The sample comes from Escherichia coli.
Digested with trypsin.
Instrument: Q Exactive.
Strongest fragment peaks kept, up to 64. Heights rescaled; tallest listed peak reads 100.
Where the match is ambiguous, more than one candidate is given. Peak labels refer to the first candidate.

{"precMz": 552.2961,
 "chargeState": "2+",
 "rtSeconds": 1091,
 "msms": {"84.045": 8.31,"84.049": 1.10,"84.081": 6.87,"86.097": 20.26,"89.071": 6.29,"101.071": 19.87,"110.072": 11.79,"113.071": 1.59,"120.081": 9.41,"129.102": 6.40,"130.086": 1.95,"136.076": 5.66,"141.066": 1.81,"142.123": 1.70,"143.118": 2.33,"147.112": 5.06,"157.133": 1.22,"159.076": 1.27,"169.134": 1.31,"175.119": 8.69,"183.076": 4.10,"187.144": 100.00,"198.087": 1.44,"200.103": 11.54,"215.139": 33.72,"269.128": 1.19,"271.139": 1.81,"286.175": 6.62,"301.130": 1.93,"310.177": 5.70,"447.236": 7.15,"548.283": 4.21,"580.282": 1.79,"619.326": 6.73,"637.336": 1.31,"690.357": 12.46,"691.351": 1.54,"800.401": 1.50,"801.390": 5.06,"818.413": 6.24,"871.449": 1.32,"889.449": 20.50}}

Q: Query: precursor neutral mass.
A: The value is 1102.578 Da, the product of (m/z − 1.00728) and 2.

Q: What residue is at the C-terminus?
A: K, that is, lysine.

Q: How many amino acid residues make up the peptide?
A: Peptide length = 10 residues.

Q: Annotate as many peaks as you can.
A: 147.112: y1 +K; 310.177: y2 +Y; 447.236: y3 +H; 548.283: y4 +T; 619.326: y5 +A; 690.357: y6 +A; 818.413: y7 +Q; 889.449: y8 +A; 215.139: b2 +TL; 286.175: b3 +A; 129.102: y1-H2O; 130.086: y1-NH3; 800.401: y7-H2O; 801.390: y7-NH3; 871.449: y8-H2O; 187.144: a2; 200.103: int(AQ); 271.139: int(AQA); 301.130: int(HY); 84.045: imm. Q-NH3; 84.081: imm. K-NH3; 86.097: imm. L/I; 101.071: imm. Q; 110.072: imm. H; 136.076: imm. Y

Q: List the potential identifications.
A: TLAQAATHYK 99%

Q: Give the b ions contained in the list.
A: b2 and b3.

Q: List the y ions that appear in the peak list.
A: y1, y2, y3, y4, y5, y6, y7 and y8.

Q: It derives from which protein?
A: Methyl-accepting chemotaxis protein II (tar, P07017), residues 96 to 105.